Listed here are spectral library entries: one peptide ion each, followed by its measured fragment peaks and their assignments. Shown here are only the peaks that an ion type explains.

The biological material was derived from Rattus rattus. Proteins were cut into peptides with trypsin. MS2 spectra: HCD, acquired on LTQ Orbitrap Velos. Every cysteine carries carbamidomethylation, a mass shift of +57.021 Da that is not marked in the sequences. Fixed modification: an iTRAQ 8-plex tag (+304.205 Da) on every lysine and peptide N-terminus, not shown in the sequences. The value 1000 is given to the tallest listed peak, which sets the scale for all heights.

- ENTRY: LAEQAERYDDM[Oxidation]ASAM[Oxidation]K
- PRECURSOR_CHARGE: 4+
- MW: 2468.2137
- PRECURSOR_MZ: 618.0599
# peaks
267.680 = 119 "y2-CH4SO(2+)"
299.679 = 321 "y2(2+)"
335.198 = 201 "y3(2+)"
378.713 = 119 "y4(2+)"
418.294 = 253 "b1"
451.315 = 807 "y1"
489.330 = 169 "b2"
534.352 = 209 "y2-CH4SO"
598.353 = 538 "y2"
602.059 = 318 "precursor-CH4SO(4+)"
602.310 = 442 "precursor-CH4SO(4+)+i"
605.389 = 130 "y3-CH4SO"
613.556 = 333 "precursor-H2O(4+)"
613.807 = 363 "precursor-NH3(4+)"
669.388 = 371 "y3"
690.855 = 185 "b9(2+)"
748.368 = 1000 "b10(2+)"
756.422 = 174 "y4"
821.887 = 880 "b11(2+)"
857.405 = 614 "b12(2+)"
891.915 = 285 "b13-H2O(2+)"
900.920 = 241 "b13(2+)"
927.438 = 114 "b14-H2O(2+)"
936.440 = 138 "b14(2+)"
Confidence in the match: high